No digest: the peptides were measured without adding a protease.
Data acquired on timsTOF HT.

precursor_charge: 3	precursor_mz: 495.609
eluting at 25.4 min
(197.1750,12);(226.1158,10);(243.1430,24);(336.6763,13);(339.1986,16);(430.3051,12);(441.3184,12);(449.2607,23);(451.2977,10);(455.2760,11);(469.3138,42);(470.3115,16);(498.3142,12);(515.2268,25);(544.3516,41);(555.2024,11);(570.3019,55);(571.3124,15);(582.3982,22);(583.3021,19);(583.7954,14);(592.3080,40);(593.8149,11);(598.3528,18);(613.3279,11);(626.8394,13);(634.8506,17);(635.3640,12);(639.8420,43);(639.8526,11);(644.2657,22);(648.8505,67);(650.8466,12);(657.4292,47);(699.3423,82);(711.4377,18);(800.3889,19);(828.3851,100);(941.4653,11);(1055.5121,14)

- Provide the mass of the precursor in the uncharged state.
  The neutral mass is 1483.805 Da, from (m/z − 1.00728) × 3.

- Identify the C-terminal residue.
  Residue: glycine (G).

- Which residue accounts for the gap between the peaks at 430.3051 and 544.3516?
  The gap comes to 114.0465. The residue that fits is asparagine (N), residue mass 114.0429.

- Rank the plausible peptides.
  AIRNDEELNKLLG - very strong

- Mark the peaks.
  430.3051 y4+
544.3516 y5+
657.4292 y6+
650.8466 y11++
455.2760 b4+
570.3019 b5+
699.3423 b6+
828.3851 b7+
941.4653 b8+
1055.5121 b9+
592.3080 b10++
648.8505 b11++
449.2607 y8-H2O++
583.3021 b10-H2O++
583.7954 b10-NH3++
639.8420 b11-H2O++
800.3889 a7+
469.3138 LNKL internal

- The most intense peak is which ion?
  That's b7+ at m/z 828.3851, in other words the first 7 residues (AIRNDEE), charge 1+.

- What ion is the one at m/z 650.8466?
  The peak at m/z 650.8466 comes from y11++, that is, the last 11 residues (RNDEELNKLLG), charge 2+.

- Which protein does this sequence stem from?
  Histone H2A type 1-B (H2ac4, C0HKE1), residues 87 to 99 (not unique: other genes encoding it, 9).

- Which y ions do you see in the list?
  y4, y5, y6 and y11.